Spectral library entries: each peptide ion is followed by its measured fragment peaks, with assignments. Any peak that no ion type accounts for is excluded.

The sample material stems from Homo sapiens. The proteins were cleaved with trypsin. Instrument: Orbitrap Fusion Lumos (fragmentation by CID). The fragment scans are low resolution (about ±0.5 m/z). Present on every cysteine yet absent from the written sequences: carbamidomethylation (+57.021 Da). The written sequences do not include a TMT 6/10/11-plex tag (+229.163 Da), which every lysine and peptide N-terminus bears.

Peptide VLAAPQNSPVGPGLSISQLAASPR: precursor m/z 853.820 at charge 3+
272.26 (9) (y(2)+) | 359.20 (39) (y(3)+) | 360.24 (6) (y(3)+ isotope) | 412.22 (6) (y(4)-H2O+) | 430.31 (16) (y(4)+) | 442.40 (5) (b(2)+) | 501.34 (14) (y(5)+) | 502.30 (4) (y(5)+ isotope)
506.10 (17) (b(8)++) | 513.40 (13) (b(3)+) | 514.36 (4) (b(3)+ isotope) | 584.45 (38) (b(4)+) | 585.45 (14) (b(4)+ isotope) | 614.48 (6) (y(6)+) | 649.26 (19) (y(13)++) | 677.70 (28) (y(14)++)
700.67 (11) (b(13)-H2O++) | 709.72 (15) (b(13)++) | 742.46 (4) (y(7)+) | 765.95 (12) (b(14)++) | 775.87 (33) (y(16)++) | 809.80 (12) (b(15)++) | 812.56 (4) (y(8)-NH3+) | 829.55 (15) (y(8)+)
830.52 (10) (y(8)+ isotope) | 923.63 (8) (b(7)+) | 924.61 (10) (y(9)-H2O+) | 942.64 (9) (y(9)+) | 943.57 (4) (y(9)+ isotope) | 1010.68 (31) (b(8)+) | 1101.58 (100) (b(21)++) | 1206.80 (32) (b(10)+)
1207.78 (30) (b(10)+ isotope) | 1263.79 (14) (b(11)+) | 1278.82 (5) (y(13)-H2O+) | 1279.79 (6) (y(13)-NH3+) | 1296.84 (9) (y(13)+) | 1297.84 (7) (y(13)+ isotope) | 1353.82 (7) (y(14)+) | 1531.93 (5) (y(16)-H2O+)
1617.92 (5) (b(15)+)
Confidence in the match: very strong

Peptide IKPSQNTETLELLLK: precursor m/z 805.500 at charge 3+
350.91 (2) (b(2)++) | 376.29 (23) (y(1)+) | 377.31 (4) (y(1)+ isotope) | 489.41 (37) (y(2)+) | 490.38 (12) (y(2)+ isotope) | 602.51 (30) (y(3)+) | 603.44 (12) (y(3)+ isotope) | 678.86 (12) (b(8)++)
700.54 (6) (b(2)+) | 701.68 (3) (b(2)+ isotope) | 715.61 (21) (y(4)+) | 716.61 (12) (y(4)+ isotope) | 729.74 (38) (b(9)++) | 777.38 (16) (b(10)-H2O++ or b(10)-NH3++) | 785.91 (12) (b(10)++) | 826.60 (3) (y(5)-H2O+)
844.60 (18) (y(5)+) | 845.56 (9) (y(5)+ isotope) | 850.87 (100) (b(11)++) | 906.99 (18) (b(12)++) | 957.72 (7) (y(6)+) | 958.67 (5) (y(6)+ isotope) | 964.06 (70) (b(13)++) | 1058.81 (5) (y(7)+)
1187.78 (3) (y(8)+) | 1188.81 (2) (y(8)+ isotope)
Confidence in the match: very strong

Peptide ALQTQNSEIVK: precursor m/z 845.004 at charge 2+
273.26 (9) (a(1)+) | 301.24 (33) (b(1)+) | 359.27 (3) (y(1)-NH3+) | 376.29 (81) (y(1)+) | 386.34 (11) (a(2)+) | 414.35 (42) (b(2)+) | 475.41 (57) (y(2)+) | 514.46 (11) (a(3)+)
542.42 (64) (b(3)+) | 588.46 (50) (y(3)+) | 615.43 (8) (a(4)+) | 625.50 (3) (b(4)-H2O+) | 643.47 (30) (b(4)+) | 699.57 (3) (y(4)-H2O+) | 717.56 (21) (y(4)+) | 743.54 (7) (a(5)+)
753.56 (7) (b(5)-H2O+) | 771.52 (35) (b(5)+) | 786.59 (3) (y(5)-H2O+) | 804.59 (43) (y(5)+) | 805.65 (3) (y(5)+ isotope) | 836.43 (88) (parent-H2O++) | 857.62 (4) (a(6)+) | 885.60 (32) (b(6)+)
886.69 (3) (b(6)+ isotope) | 900.64 (3) (y(6)-H2O+) | 901.61 (9) (y(6)-NH3+) | 918.62 (50) (y(6)+) | 944.64 (3) (a(7)+) | 972.63 (18) (b(7)+) | 1028.67 (7) (y(7)-H2O+) | 1029.66 (18) (y(7)-NH3+)
1046.66 (35) (y(7)+) | 1047.55 (3) (y(7)+ isotope) | 1073.65 (8) (a(8)+) | 1083.65 (8) (b(8)-H2O+) | 1101.69 (75) (b(8)+) | 1102.83 (5) (b(8)+ isotope) | 1129.63 (6) (y(8)-H2O+) | 1147.75 (87) (y(8)+)
1148.74 (4) (y(8)+ isotope) | 1186.74 (8) (a(9)+) | 1197.70 (5) (b(9)-NH3+) | 1214.71 (80) (b(9)+) | 1215.72 (7) (b(9)+ isotope) | 1257.75 (7) (y(9)-H2O+) | 1258.73 (17) (y(9)-NH3+) | 1275.79 (56) (y(9)+)
1276.77 (3) (y(9)+ isotope) | 1285.79 (3) (a(10)+) | 1295.75 (4) (b(10)-H2O+) | 1296.72 (7) (b(10)-NH3+) | 1313.80 (100) (b(10)+) | 1314.86 (10) (b(10)+ isotope) | 1371.87 (3) (y(10)-NH3+) | 1388.86 (50) (y(10)+)
1389.92 (4) (y(10)+ isotope)
Confidence in the match: very strong

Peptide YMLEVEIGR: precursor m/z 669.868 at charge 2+
345.26 (44) (y(3)+) | 365.25 (10) (a(1)+) | 393.26 (21) (b(1)+) | 524.27 (22) (b(2)+) | 573.38 (55) (y(5)+) | 609.46 (5) (a(3)+) | 637.52 (24) (b(3)+) | 661.07 (49) (parent-H2O++)
684.33 (3) (y(6)-H2O+) | 702.43 (12) (y(6)+) | 738.42 (7) (a(4)+) | 766.47 (74) (b(4)+) | 767.47 (3) (b(4)+ isotope) | 815.54 (21) (y(7)+) | 816.54 (4) (y(7)+ isotope) | 865.55 (31) (b(5)+)
928.50 (3) (y(8)-H2O+) | 946.55 (38) (y(8)+) | 947.49 (4) (y(8)+ isotope) | 966.53 (7) (a(6)+) | 994.57 (100) (b(6)+) | 995.60 (10) (b(6)+ isotope) | 1107.71 (19) (b(7)+) | 1164.70 (18) (b(8)+)
Confidence in the match: very strong